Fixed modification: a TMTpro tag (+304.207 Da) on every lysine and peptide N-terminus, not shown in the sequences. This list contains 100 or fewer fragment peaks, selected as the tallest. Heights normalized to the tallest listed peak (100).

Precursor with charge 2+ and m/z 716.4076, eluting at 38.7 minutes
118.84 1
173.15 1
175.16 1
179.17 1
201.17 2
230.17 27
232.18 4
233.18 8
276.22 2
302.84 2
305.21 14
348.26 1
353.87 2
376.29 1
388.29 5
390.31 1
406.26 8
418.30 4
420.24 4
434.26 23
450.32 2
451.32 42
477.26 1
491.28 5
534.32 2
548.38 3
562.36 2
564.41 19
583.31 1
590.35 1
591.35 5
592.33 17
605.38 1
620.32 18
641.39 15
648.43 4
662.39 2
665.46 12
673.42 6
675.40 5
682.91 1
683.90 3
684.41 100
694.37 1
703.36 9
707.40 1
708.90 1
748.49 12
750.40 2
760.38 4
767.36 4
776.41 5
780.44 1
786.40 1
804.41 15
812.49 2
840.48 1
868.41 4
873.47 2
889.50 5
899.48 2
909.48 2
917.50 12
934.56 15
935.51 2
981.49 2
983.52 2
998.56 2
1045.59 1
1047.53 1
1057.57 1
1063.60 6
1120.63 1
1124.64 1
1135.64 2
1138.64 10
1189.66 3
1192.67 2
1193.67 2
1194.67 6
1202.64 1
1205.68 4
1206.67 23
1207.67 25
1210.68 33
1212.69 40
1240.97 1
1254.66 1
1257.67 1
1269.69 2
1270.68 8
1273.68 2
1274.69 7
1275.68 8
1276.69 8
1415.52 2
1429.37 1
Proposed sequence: EGEM[+15.9949]TLK
ID confidence: almost certain, 99%
Modifications: oxidation on M4
Formula: C49[13C]14H108N10[15N]4O20S
Calculated monoisotopic mass: 1430.7936 Da
Precursor mass error: +4.9 ppm
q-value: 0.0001
Source protein: Proteasome subunit alpha type-4 (Psma4, Q9R1P0)
Protein positions: 181-187
Taxon: Mus musculus
Order not fixed by the main ion series: none
Explained peaks: 305.21 (tag ion), 406.26 (a1), 434.26 (b1), 451.32 (y1), 491.28 (b2), 564.41 (y2), 592.33 (a3), 620.32 (b3), 648.43 (y3-17), 665.46 (y3), 684.41 (prec-64^2), 703.36 (b4-64), 707.40 (prec-18^2), 748.49 (y4-64), 767.36 (b4), 804.41 (b5-64), 812.49 (y4), 868.41 (b5), 917.50 (b6-64), 934.56 (y6-64), 981.49 (b6), 998.56 (y6)

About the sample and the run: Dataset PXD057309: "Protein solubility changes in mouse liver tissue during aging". The sample was sourced from Mus musculus. The study examines how protein solubility changes in mouse liver with age, profiling soluble and insoluble (insolubilome) protein fractions. Liver tissue fractions from mice of different ages were TMT 18-plex labelled, pooled and fractionated, so each run holds all conditions. Liver fractions run on short gels, in-gel trypsin digestion, TMT 18-plex labelling, pooled, basic pH reverse-phase offline fractionation, nano C18 acidic LC-MS/MS (90 min) in data-dependent HCD mode. Sample details: run type: fraction series; material: liver; fraction: 31. The peptides result from digestion with trypsin. Fragment spectra were generated by HCD and measured on Orbitrap Exploris 480.